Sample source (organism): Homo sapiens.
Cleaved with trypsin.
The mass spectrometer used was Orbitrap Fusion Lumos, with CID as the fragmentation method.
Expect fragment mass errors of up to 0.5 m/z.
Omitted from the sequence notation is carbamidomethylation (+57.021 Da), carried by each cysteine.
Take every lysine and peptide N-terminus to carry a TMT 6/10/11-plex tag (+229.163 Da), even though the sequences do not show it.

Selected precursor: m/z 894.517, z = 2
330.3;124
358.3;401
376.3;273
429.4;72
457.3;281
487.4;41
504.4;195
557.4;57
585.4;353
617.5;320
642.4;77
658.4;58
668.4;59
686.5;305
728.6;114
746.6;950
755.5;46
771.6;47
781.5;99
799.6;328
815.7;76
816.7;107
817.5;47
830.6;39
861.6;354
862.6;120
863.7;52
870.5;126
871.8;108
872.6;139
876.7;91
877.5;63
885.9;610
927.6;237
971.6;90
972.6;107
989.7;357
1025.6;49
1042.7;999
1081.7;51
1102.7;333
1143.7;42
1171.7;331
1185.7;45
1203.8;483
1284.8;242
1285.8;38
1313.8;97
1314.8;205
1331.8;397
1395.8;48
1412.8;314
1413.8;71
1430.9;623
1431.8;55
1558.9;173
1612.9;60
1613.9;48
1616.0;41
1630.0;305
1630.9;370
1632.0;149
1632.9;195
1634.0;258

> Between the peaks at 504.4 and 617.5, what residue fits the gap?
Gap: 113.1 | Match: leucine or isoleucine (L/I) | Residue mass: 113.1

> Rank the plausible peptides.
QVQTLQDELQK
Match probability: 0.99

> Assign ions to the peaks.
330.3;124 a1
358.3;401 b1
376.3;273 y1
429.4;72 a2
457.3;281 b2
487.4;41 y2-NH3
504.4;195 y2
557.4;57 a3
585.4;353 b3
617.5;320 y3
642.4;77 ?
658.4;58 a4
668.4;59 b4-H2O
686.5;305 b4
728.6;114 y4-H2O
746.6;950 y4
755.5;46 ?
771.6;47 a5
781.5;99 b5-H2O
799.6;328 b5
815.7;76 ?
816.7;107 ?
817.5;47 ?
830.6;39 ?
861.6;354 y5
862.6;120 y5 13C
863.7;52 ?
870.5;126 ?
871.8;108 ?
872.6;139 ?
876.7;91 ?
877.5;63 ?
885.9;610 parent-H2O++
927.6;237 b6
971.6;90 y6-H2O
972.6;107 y6-NH3
989.7;357 y6
1025.6;49 b7-NH3
1042.7;999 b7
1081.7;51 ?
1102.7;333 y7
1143.7;42 a8
1171.7;331 b8
1185.7;45 y8-H2O
1203.8;483 y8
1284.8;242 b9
1285.8;38 b9 13C
1313.8;97 y9-H2O
1314.8;205 y9-NH3
1331.8;397 y9
1395.8;48 b10-NH3
1412.8;314 b10
1413.8;71 ?
1430.9;623 y10
1431.8;55 y10 13C
1558.9;173 ?
1612.9;60 ?
1613.9;48 ?
1616.0;41 ?
1630.0;305 ?
1630.9;370 ?
1632.0;149 ?
1632.9;195 ?
1634.0;258 ?

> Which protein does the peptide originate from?
Microtubule-actin cross-linking factor 1, isoforms 1/2/3/4/5 (MACF1, Q9UPN3), residues 3876 to 3886.

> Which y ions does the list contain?
y1, y2, y3, y4, y5, y6, y7, y8, y9 and y10.